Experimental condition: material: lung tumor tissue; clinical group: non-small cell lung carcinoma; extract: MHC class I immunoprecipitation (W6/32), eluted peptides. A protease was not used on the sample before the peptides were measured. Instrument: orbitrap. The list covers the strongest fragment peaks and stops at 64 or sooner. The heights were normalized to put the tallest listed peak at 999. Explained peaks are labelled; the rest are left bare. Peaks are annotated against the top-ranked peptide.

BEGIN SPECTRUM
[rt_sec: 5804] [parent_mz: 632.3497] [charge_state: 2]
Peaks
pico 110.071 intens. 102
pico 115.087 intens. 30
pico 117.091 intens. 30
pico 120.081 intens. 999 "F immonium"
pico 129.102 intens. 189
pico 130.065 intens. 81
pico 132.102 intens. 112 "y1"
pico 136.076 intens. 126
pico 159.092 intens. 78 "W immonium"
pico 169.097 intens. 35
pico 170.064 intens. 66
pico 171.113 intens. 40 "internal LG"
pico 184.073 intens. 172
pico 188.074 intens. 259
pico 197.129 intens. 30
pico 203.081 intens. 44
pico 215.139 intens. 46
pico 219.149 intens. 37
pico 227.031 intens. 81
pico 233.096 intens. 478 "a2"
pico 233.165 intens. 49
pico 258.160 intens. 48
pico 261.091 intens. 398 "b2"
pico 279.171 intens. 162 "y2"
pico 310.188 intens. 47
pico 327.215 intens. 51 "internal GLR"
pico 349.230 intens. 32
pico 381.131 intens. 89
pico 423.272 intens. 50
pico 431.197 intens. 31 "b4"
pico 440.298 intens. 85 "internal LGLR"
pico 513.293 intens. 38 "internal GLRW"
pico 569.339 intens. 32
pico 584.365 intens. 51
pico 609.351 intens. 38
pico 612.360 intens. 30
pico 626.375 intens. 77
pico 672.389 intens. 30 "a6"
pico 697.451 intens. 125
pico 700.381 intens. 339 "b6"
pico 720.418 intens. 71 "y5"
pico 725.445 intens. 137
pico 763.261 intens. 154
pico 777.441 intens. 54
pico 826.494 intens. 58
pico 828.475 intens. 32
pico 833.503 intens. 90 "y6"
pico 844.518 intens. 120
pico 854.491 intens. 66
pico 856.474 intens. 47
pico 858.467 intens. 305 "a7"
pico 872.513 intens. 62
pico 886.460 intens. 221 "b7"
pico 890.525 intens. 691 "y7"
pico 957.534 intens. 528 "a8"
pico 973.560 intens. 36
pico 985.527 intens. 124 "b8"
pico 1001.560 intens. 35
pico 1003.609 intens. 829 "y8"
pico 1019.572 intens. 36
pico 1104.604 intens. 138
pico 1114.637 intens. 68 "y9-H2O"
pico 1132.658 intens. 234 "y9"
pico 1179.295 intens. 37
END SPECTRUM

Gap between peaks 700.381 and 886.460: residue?
Peak-to-peak difference 186.079; matches tryptophan (W), residue mass 186.079.

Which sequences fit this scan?
1. MELGLRWVFL (0.99)

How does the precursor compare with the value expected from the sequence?
Error in ppm: +0.2 (calculated m/z 632.3496).

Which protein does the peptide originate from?
Immunoglobulin heavy variable 3-21 (IGHV3-21, A0A0B4J1V1), residues 1 to 10.